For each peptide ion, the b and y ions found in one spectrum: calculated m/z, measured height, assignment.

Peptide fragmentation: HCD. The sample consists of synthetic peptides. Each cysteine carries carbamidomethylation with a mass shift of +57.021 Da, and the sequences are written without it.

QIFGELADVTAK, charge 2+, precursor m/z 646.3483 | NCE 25
147.113 37 y1
218.150 52 y2
242.150 316 b2
319.198 96 y3
389.218 60 b3
418.266 93 y4
525.777 265 y10 2+
533.293 132 y5
575.282 22 b5
582.319 7 y11 2+
604.330 330 y6
717.414 427 y7
846.457 128 y8
903.478 511 y9
1050.547 999 y10
1163.631 31 y11

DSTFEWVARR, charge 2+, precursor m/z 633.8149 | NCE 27
175.119 155 y1
203.066 15 b2
304.114 24 b3
331.220 7 y2
344.206 124 y5 2+
402.257 21 y3
408.727 13 y6 2+
451.182 19 b4
482.262 25 y7 2+
501.326 16 y4
532.785 44 y8 2+
576.301 999 y9 2+
580.225 41 b5
687.405 48 y5
766.304 14 b6
816.448 23 y6
865.373 5 b7
963.516 10 y7
1092.511 77 b9

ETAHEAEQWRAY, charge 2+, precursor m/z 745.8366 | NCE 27
182.081 59 y1
231.098 34 b2
253.118 23 y2
409.219 145 y3
439.194 259 b4
568.236 275 b5
595.273 999 y9 2+
619.781 170 b10 2+
630.791 339 y10 2+
639.273 125 b6
655.300 180 b11 2+
681.315 199 y11 2+
723.357 268 y5
768.316 116 b7
852.400 335 y6
896.374 108 b8
923.437 909 y7
1052.480 994 y8
1082.454 48 b9
1189.538 216 y9
1260.576 79 y10